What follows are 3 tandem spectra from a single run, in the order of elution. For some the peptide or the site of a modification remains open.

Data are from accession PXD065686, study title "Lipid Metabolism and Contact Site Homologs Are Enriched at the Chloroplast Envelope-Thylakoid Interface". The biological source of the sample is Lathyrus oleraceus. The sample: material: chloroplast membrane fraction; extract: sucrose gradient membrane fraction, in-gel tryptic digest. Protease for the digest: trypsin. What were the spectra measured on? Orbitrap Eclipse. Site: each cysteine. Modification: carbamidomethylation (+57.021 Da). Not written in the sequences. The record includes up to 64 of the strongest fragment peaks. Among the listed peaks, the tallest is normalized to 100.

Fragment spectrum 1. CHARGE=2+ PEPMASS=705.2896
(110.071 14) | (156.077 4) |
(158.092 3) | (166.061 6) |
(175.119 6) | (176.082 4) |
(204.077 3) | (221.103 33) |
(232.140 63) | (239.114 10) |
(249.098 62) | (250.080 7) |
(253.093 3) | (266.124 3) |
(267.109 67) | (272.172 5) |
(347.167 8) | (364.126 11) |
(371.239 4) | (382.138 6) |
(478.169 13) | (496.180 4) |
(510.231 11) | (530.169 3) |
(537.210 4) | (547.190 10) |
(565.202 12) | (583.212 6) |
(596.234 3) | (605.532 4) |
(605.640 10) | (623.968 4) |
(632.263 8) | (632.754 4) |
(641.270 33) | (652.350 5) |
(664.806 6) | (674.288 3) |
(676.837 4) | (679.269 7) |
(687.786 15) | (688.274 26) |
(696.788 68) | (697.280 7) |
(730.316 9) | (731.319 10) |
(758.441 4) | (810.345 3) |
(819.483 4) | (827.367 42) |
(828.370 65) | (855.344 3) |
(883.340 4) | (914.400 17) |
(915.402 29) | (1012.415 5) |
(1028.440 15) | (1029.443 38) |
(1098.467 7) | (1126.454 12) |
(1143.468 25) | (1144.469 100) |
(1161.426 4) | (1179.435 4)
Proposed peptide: EHN[Deamidated]NSPGYYDGR
P(correct): 98%
Molecular formula: C59H80N18O23; Explained intensity: 42%; Bond coverage: 9 of 11; Order not fixed by the main ion series: E1-H2, G7-Y8
Ions assigned:
b2: 267.109
y2: 232.140
b2-H2O: 249.098
y7: 827.367
y10: 1143.468
y8: 914.400
y9: 1028.440
imm. H: 110.071
b4-H2O: 478.169
b5-H2O: 565.202
y4: 510.231
b3-H2O: 364.126
a2: 239.114
y6: 730.316
y3: 347.167
y1: 175.119
b5: 583.212
b3: 382.138
b4: 496.180
y7-NH3: 810.345
PGYYD internal: 596.234
y1-NH3: 158.092
HN[Deamidated] internal: 253.093

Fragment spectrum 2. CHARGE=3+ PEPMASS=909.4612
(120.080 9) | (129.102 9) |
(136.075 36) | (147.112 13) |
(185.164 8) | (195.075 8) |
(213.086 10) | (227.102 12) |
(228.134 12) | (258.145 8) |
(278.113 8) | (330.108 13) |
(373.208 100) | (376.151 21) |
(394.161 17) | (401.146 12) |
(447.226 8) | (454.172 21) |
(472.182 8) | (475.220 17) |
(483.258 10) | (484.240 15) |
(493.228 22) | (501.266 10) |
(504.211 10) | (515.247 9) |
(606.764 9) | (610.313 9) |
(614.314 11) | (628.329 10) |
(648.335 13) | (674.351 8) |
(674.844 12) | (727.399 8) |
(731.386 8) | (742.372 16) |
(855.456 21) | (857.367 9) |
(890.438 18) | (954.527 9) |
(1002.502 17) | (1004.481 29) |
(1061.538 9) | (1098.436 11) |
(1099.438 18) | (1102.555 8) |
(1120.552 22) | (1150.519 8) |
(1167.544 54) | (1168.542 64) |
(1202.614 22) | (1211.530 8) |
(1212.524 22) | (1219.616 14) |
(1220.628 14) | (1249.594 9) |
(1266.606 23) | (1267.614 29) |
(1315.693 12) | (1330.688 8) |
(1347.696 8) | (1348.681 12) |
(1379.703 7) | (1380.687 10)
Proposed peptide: ETYVIDKN[Deamidated]GVVQLVYNNQFQPEK
P(correct): 85%
Molecular formula: C123H188N30O40; Explained intensity: 63%; Bond coverage: 13 of 22; Order not fixed by the main ion series: E1-Y3, I5-V10, N17-Q18, P21-E22
Ions assigned:
y3: 373.208
y9 M+1: 1168.542
y9: 1167.544
imm. Y: 136.075
y8: 1004.481
y10 M+1: 1267.614
y10: 1266.606
b4: 493.228
b10: 1120.552
b3-H2O: 376.151
y7: 890.438
b4-H2O: 475.220
b3: 394.161
y4-NH3: 484.240
b11 M+1: 1220.628
b11: 1219.616
y5: 648.335
y1: 147.112
VQ internal: 228.134
PE internal: 227.102
y4: 501.266
y4-H2O: 483.258
b2-H2O: 213.086
y1-H2O: 129.102
b11(2+): 610.313
y10-NH3: 1249.594
imm. F: 120.080
y2-H2O: 258.145
YN internal: 278.113
y9-NH3: 1150.519
b12(2+): 674.351
y11: 1379.703

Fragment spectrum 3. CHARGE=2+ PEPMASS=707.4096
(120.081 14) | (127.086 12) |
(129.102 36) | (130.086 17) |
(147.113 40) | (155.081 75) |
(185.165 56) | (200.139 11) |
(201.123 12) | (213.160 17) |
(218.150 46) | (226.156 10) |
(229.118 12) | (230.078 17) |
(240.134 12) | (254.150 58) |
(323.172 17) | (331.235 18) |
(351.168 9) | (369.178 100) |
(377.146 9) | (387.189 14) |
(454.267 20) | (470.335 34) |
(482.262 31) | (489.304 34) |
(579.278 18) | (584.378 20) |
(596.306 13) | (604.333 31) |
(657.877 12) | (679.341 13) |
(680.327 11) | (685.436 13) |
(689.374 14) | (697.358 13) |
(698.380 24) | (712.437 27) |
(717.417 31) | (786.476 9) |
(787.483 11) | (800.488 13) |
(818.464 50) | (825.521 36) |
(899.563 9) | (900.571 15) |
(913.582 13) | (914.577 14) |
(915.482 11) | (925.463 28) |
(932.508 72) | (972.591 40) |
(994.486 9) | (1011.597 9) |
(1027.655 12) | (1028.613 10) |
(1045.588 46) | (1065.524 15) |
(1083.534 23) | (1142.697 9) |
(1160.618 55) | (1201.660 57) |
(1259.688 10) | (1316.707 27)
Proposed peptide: VLN[Deamidated]NFLQNPLLK
P(correct): 65%
Could also be: VLNN[Deamidated]FLQNPLLK 35%
Ions assigned (first sequence):
y10: 1201.660
a2: 185.165
y1: 147.113
y8: 972.591
y1-H2O: 129.102
y7: 825.521
y4: 470.335
y6: 712.437
y5: 584.378
y1-NH3: 130.086
b2: 213.160
imm. F: 120.081
y11(2+): 657.877
N[Deamidated]NF internal: 377.146